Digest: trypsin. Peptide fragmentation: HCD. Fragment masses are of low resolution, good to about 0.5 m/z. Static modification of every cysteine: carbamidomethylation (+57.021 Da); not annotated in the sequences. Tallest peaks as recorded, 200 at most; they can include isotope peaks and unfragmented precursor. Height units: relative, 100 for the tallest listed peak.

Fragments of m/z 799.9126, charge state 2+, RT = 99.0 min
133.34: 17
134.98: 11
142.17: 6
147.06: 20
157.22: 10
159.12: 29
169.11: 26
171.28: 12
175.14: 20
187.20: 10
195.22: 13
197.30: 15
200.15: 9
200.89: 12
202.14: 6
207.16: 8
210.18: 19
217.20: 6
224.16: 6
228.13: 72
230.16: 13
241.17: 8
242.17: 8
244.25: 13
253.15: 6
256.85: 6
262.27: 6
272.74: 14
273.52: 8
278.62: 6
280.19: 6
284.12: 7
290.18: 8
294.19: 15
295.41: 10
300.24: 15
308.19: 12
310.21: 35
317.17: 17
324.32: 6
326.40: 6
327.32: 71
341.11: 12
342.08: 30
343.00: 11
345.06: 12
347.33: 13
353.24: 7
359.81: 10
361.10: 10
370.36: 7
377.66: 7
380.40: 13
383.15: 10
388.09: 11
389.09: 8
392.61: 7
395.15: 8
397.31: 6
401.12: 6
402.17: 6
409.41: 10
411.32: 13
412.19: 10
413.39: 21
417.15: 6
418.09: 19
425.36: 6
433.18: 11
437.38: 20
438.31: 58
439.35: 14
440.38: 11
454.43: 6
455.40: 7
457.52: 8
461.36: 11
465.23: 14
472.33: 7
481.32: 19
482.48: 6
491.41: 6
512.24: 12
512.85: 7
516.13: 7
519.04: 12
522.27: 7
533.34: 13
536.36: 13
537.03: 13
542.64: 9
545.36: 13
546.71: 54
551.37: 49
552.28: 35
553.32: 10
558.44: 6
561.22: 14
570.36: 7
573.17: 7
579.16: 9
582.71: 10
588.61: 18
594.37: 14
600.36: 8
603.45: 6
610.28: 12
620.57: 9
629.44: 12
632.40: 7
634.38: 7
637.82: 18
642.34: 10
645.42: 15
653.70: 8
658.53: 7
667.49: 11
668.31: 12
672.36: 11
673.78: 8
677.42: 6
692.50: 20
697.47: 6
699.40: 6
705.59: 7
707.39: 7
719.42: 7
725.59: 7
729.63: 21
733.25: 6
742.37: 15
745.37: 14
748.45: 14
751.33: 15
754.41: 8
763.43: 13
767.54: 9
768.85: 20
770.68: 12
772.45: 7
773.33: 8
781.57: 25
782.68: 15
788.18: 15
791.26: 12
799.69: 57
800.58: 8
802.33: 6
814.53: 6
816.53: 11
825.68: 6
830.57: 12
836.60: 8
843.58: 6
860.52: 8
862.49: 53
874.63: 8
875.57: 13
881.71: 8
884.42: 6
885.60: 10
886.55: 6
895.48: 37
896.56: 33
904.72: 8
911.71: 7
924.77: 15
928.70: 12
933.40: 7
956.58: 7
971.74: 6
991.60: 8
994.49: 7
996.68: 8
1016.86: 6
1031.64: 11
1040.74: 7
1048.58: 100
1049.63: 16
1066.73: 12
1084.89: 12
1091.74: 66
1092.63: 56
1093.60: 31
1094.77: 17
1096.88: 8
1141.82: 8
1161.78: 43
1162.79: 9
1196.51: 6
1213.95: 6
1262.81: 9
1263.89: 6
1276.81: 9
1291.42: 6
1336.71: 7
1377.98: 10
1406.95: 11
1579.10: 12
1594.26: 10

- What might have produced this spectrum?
  (pyro)-QVVQLWNNTTDAVK
Certainty: 99%

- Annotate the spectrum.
  147.06: y1, 159.12: immonium W, 300.24: y3-NH3, 310.21: b3, 317.17: y3, 438.31: b4, 439.35: b4+i, 533.34: y5 or b5-H2O, 551.37: b5, 634.38: y6, 645.42: y11^2, 719.42: b6-H2O, 748.45: y7, 791.26: parent-H2O^2, 862.49: y8, 1048.58: y9, 1049.63: y9+i, 1161.78: y10, 1162.79: y10+i, 1336.71: b12-NH3